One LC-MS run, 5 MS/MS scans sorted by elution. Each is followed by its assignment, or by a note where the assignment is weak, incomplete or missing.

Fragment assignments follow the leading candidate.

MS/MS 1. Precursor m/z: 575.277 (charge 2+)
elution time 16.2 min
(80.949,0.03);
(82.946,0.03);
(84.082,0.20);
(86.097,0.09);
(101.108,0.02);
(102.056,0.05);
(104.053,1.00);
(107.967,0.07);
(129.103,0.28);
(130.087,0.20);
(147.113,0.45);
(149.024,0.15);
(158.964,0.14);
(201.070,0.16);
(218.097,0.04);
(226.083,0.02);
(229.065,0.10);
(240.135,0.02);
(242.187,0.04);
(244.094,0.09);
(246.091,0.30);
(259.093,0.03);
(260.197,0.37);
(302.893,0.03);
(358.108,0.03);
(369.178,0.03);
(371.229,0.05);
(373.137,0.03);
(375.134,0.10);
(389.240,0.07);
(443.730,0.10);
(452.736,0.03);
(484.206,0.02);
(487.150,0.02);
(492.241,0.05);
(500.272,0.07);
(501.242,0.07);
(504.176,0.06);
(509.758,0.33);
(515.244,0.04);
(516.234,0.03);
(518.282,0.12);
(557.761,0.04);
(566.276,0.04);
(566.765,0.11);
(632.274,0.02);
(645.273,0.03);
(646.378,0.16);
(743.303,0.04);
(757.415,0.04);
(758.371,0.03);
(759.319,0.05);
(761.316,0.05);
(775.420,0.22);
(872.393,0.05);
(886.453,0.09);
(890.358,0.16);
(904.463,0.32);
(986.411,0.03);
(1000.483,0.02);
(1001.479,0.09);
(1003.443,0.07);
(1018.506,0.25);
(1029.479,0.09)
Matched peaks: 147.113 y1 +K, 260.197 y2 +L, 389.240 y3 +E, 518.282 y4 +E, 646.378 y5 +K, 775.420 y6 +E, 904.463 y7 +E, 452.736 y7 2+, 1018.506 y8 +N, 509.758 y8 2+, 246.091 b2 +MN, 375.134 b3 +E, 504.176 b4 +E, 632.274 b5 +K, 761.316 b6 +E, 890.358 b7 +E, 1003.443 b8 +L, 129.103 y1-H2O, 130.087 y1-NH3, 242.187 y2-H2O, 371.229 y3-H2O, 500.272 y4-H2O, 757.415 y6-H2O, 886.453 y7-H2O, 443.730 y7-H2O 2+, 1001.479 y8-NH3, 501.242 y8-NH3 2+, 229.065 b2-NH3, 358.108 b3-NH3, 487.150 b4-NH3, 743.303 b6-H2O, 986.411 b8-NH3, 218.097 a2, 566.276 p-H2O 2+, 566.765 p-NH3 2+, 226.083 int(NE-H2O), 244.094 int(NE), 259.093 int(EE), 373.137 int(NEE), 516.234 int(EEKE), 84.082 imm. K-NH3, 86.097 imm. L/I, 101.108 imm. K, 102.056 imm. E, 104.053 imm. M
Proposed sequence: MNEEKEELK (99%)

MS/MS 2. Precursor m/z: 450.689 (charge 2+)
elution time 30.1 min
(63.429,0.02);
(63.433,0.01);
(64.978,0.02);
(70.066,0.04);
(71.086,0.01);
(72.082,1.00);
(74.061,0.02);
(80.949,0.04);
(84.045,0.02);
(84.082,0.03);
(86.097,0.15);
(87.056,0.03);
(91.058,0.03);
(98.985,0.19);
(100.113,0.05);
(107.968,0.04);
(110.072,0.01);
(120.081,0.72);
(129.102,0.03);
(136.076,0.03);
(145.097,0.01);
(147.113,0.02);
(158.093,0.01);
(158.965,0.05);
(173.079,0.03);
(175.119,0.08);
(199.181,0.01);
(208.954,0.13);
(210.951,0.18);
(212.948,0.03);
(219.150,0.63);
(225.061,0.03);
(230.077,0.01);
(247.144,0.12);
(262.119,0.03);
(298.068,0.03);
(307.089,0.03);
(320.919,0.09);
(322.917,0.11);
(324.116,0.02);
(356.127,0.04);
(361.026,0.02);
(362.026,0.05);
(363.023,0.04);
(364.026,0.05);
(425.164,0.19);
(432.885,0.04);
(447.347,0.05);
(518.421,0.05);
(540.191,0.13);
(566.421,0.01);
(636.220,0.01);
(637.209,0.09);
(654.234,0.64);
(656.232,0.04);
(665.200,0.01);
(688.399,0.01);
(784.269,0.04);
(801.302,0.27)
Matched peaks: 175.119 y1 +R, 324.116 y2 +C[+45.9877], 425.164 y3 +T, 540.191 y4 +D, 654.234 y5 +N, 801.302 y6 +F, 247.144 b2 +VF, 158.093 y1-NH3, 307.089 y2-NH3, 636.220 y5-H2O, 637.209 y5-NH3, 784.269 y6-NH3, 219.150 a2, 230.077 int(ND), 262.119 int(FN), 72.082 imm. V, 74.061 imm. T, 87.056 imm. N, 120.081 imm. F
Proposed sequence: VFNDTC[+45.9877]R (90%)

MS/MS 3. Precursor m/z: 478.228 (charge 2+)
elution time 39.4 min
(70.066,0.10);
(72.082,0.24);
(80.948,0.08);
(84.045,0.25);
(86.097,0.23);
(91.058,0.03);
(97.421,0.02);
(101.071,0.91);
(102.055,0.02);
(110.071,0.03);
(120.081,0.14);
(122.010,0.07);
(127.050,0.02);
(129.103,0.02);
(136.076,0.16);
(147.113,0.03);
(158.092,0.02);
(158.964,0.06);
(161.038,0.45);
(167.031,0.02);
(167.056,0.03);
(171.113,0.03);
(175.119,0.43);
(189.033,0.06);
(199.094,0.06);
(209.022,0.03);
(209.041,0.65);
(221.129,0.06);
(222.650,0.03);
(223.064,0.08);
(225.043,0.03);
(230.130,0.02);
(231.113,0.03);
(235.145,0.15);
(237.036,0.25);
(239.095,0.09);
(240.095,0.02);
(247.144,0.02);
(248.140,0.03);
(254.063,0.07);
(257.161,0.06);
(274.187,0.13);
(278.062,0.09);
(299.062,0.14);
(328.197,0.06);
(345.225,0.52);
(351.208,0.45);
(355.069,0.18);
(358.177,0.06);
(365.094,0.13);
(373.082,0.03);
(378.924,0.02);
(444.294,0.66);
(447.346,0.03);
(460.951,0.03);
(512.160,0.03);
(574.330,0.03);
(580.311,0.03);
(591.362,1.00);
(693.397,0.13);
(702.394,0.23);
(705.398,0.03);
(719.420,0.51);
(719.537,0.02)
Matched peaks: 175.119 y1 +R, 274.187 y2 +V, 345.225 y3 +A, 444.294 y4 +V, 222.650 y4 2+, 591.362 y5 +F, 719.420 y6 +Q, 237.036 b2 +SC[+45.9877], 365.094 b3 +Q, 512.160 b4 +F, 158.092 y1-NH3, 257.161 y2-NH3, 328.197 y3-NH3, 574.330 y5-NH3, 702.394 y6-NH3, 209.041 a2, 171.113 int(VA), 247.144 int(FV), 278.062 int(C[+45.9877]Q), 72.082 imm. V, 84.045 imm. Q-NH3, 101.071 imm. Q, 120.081 imm. F
Proposed sequence: SC[+45.9877]QFVAVR (90%)

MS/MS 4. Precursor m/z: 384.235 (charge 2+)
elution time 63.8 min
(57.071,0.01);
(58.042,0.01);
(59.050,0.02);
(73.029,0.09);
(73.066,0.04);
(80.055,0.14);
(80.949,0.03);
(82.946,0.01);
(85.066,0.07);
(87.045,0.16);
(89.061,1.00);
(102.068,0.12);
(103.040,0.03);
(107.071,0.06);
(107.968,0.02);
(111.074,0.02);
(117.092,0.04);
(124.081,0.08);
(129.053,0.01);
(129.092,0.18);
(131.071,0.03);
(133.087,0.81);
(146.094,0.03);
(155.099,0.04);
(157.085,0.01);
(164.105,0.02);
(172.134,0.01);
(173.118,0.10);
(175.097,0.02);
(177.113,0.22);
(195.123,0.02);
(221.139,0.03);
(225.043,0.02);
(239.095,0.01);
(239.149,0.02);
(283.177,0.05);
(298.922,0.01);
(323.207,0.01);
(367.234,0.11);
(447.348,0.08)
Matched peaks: no assignments
Proposed sequence: unknown

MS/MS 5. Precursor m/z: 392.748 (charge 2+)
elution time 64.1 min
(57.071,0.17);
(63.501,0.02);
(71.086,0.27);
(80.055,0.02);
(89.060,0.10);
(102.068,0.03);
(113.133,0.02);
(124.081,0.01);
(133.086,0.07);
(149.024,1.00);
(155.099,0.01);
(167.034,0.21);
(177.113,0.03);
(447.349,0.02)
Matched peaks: no assignments
Proposed sequence: none found

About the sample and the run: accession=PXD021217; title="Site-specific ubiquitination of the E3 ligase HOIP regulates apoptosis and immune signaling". Taxonomy: Homo sapiens. The sample: strain: HEK293T; material: cells; extract: GST-linear TUBE pulldown, in-gel tryptic digest. Proteolysis: trypsin. The peptide ions were fragmented by HCD; the mass spectrometer was Q Exactive.